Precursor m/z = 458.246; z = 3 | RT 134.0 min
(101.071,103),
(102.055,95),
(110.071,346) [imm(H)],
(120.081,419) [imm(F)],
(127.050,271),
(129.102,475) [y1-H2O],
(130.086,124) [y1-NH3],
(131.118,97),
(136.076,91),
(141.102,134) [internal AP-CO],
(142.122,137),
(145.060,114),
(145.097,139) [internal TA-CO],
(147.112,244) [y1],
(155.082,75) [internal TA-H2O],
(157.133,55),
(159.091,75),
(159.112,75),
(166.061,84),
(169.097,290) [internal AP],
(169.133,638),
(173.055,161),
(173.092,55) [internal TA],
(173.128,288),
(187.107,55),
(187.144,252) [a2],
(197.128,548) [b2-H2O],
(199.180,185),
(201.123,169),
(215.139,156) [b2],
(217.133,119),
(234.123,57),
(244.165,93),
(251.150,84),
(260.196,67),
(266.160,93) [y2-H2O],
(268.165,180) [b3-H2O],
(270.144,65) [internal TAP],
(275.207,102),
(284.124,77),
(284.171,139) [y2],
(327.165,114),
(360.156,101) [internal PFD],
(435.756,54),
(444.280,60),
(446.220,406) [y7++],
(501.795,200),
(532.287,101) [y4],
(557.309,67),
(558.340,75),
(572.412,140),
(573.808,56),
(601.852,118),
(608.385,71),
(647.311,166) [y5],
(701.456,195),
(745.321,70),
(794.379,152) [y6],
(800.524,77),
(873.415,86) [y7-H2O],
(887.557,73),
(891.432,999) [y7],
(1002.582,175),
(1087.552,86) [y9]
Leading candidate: ITAPVPFDFTHK (secure)
PTMs: none | Elemental formula: C66H97N15O17 | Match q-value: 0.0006 | Protein: Elongation factor G, mitochondrial (GFM1, Q96RP9) | Neutral mass: 1371.716 Da | Peptide ends: one end was not made by the enzyme | Stretches of unproven order: I1-T2, P4-V5, F9-T10

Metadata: This sample is of Homo sapiens origin. The protein sample was treated with trypsin for digestion. The data were collected using HCD fragmentation.